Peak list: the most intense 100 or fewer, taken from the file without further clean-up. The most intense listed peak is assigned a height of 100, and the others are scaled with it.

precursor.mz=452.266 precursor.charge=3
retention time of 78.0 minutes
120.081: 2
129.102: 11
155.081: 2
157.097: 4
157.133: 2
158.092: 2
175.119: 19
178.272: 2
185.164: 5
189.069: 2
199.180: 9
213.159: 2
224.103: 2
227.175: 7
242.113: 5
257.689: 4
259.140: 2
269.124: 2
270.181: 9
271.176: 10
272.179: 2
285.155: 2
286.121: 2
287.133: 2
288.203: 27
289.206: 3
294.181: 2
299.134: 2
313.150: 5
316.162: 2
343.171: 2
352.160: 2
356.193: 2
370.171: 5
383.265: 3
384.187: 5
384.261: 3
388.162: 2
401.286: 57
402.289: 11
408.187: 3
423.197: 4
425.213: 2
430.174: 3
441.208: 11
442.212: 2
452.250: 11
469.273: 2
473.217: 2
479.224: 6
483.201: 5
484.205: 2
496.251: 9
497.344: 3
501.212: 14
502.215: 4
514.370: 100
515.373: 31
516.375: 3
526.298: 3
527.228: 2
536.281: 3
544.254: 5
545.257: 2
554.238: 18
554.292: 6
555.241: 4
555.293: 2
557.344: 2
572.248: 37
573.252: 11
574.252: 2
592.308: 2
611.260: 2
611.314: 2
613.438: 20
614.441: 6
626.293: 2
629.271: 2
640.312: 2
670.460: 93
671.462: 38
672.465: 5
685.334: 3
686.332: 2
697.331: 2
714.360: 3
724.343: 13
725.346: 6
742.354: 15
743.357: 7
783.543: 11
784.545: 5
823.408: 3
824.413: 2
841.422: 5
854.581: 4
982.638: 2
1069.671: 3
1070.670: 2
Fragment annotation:
175.119  y1 +R
288.203  y2 +L
401.286  y3 +I
514.370  y4 +L
257.689  y4^2+
613.438  y5 +V
670.460  y6 +G
783.543  y7 +L
854.581  y8 +A
982.638  y10 +GA
1069.671  y11 +S
189.069  b2 +MG
286.121  b3 +P
430.174  b5 +SG
501.212  b6 +A
572.248  b7 +A
685.334  b8 +L
742.354  b9 +G
841.422  b10 +V
158.092  y1-NH3
271.176  y2-NH3
384.261  y3-NH3
497.344  y4-NH3
483.201  b6-H2O
554.238  b7-H2O
724.343  b9-H2O
823.408  b10-H2O
473.217  a6
544.254  a7
714.360  a9
129.102  internal GV-CO
155.081  internal GP
157.097  internal GV
185.164  internal VL-CO
199.180  internal LI-CO
213.159  internal VL
224.103  internal GPS-H2O
227.175  internal LI
242.113  internal GPS
270.181  internal LGV
287.133  internal SGAA
299.134  internal GPSG
313.150  internal PSGA
383.265  internal LGVL
384.187  internal PSGAA
272.179  y2-NH3 iso1
289.206  y2 iso1
402.289  y3 iso1
484.205  b6-H2O iso1
502.215  b6 iso1
515.373  y4 iso1
516.375  y4 iso2
545.257  a7 iso1
555.241  b7-H2O iso1
573.252  b7 iso1
574.252  b7 iso2
614.441  y5 iso1
671.462  y6 iso1
672.465  y6 iso2
686.332  b8 iso1
725.346  b9-H2O iso1
743.357  b9 iso1
784.545  y7 iso1
824.413  b10-H2O iso1
1070.670  y11 iso1
First choice: MGPSGAALGVLILR - 0.99
PTMs: none
Chemical formula: C60H107N17O16S
Calculated monoisotopic mass: 1353.7802 Da
Bond coverage: 12 of 13
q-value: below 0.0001
Protein: Serine/threonine-protein kinase 11-interacting protein (STK11IP, Q8N1F8)
Protein positions: 227-240
Order not fixed by the main ion series: M1-G2

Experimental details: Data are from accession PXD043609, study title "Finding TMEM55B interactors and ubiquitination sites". The sample comes from Homo sapiens. Recorded for this sample: strain: U2OS; material: cells; genotype: overexpression of TMEM55B-GFP; extract: GFP immunoprecipitation, gel bands. Proteins were digested with trypsin. Mass spectrometer Orbitrap Fusion Lumos, fragmentation HCD.